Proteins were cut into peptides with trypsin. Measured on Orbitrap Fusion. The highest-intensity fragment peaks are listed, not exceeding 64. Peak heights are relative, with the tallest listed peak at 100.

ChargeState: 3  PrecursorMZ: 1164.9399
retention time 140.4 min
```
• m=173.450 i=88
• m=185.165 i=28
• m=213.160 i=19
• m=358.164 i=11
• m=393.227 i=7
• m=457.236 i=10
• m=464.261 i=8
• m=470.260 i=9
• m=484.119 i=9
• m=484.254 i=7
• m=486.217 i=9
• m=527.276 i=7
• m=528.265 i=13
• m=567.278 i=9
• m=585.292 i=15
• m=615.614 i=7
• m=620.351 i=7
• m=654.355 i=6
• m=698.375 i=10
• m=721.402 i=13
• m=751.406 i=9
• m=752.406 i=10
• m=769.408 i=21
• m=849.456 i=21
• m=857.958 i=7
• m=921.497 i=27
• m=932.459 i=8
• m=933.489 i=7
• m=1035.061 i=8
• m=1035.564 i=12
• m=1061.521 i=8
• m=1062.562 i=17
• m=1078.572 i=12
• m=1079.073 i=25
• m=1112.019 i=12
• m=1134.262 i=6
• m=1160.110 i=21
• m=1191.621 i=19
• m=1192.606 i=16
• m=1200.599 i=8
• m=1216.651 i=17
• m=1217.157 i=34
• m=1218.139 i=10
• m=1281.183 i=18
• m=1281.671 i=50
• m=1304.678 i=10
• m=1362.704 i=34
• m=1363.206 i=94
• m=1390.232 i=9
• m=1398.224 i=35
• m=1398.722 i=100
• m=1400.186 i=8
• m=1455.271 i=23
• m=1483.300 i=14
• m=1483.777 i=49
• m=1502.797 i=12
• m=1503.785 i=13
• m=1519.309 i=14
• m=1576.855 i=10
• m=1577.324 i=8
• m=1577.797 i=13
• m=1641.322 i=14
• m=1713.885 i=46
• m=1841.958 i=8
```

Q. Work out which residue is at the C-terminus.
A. It is arginine (R).

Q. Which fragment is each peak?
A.
185.165,a2
213.160,b2
358.164,internal-LED
393.227,y3
457.236,b4
464.261,y4
528.265,b5
567.278,b6-H2O
585.292,b6
620.351,y6
698.375,b7
721.402,y7
751.406,b8-H2O
769.408,b8
849.456,y8
921.497,y17++
932.459,b9
1035.061,y19++
1035.564,y19++ M+1
1061.521,b10
1062.562,y10
1078.572,y20++
1079.073,y20++ M+1
1160.110,y21++
1191.621,y11
1216.651,y22++
1217.157,y22++ M+1
1281.183,y23++
1304.678,y12
1362.704,y24++
1363.206,y24++ M+1
1398.224,y25++
1398.722,y25++ M+1
1483.300,y27++
1502.797,y14
1577.324,b30-H2O++
1577.797,b30-NH3++
1713.885,y16
1841.958,y17

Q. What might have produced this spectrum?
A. VLEDAGLAYEIYSNIKPNPTIENVQTGVAAFR
Probability: 0.99

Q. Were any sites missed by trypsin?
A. Zero.

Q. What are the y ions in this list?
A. y3, y4, y6, y7, y8, y10, y11, y12, y14, y16, y17, y19, y20, y21, y22, y23, y24, y25 and y27.